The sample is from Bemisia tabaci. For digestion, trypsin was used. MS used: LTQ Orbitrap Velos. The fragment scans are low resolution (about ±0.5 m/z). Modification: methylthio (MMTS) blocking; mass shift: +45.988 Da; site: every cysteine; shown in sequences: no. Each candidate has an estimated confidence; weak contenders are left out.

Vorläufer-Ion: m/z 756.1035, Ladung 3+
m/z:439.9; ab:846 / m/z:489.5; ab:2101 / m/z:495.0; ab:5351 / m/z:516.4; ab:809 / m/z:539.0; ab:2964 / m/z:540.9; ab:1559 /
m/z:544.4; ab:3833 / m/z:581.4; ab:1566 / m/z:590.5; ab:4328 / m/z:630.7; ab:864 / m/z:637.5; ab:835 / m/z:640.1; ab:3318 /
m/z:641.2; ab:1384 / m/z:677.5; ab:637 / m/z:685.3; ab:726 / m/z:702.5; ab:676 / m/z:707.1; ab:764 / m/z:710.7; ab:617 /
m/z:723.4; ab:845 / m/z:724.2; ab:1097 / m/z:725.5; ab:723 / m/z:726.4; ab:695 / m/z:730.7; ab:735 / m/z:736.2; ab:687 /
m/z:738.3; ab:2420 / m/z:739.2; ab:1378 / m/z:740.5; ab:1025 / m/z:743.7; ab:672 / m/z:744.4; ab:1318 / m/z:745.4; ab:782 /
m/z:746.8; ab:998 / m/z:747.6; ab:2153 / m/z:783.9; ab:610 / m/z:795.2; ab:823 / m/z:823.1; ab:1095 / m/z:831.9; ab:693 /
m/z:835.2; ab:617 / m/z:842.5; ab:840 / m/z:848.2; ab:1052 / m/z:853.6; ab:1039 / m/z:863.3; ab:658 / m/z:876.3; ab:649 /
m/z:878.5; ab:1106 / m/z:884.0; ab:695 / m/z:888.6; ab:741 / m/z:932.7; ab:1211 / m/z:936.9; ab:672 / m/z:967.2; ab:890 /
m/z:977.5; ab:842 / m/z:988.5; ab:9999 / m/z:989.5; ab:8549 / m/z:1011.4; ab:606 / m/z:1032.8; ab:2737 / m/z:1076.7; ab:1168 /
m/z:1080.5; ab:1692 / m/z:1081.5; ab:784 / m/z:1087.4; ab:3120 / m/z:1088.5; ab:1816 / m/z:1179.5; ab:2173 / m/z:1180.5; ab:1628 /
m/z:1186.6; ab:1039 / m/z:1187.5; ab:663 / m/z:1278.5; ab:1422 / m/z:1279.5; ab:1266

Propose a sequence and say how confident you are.
TTPIDLVINLVVPFDIIIDR (prob. 99%)

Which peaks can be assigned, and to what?
988.5,y8
495.0,y8++
590.5,b11++
544.4,y9++
640.1,b12++
1087.4,y9
1032.8,y18++
1179.5,b11
1088.5,y9 iso1
1080.5,b10
1180.5,b11 iso1
581.4,b11-H2O++
540.9,b10++
1278.5,b12
744.4,y6
1279.5,b12 iso1
932.7,b17++
1186.6,y10
740.5,b7
516.4,y4
1081.5,b10 iso1
745.4,y6 iso1
1187.5,y10 iso1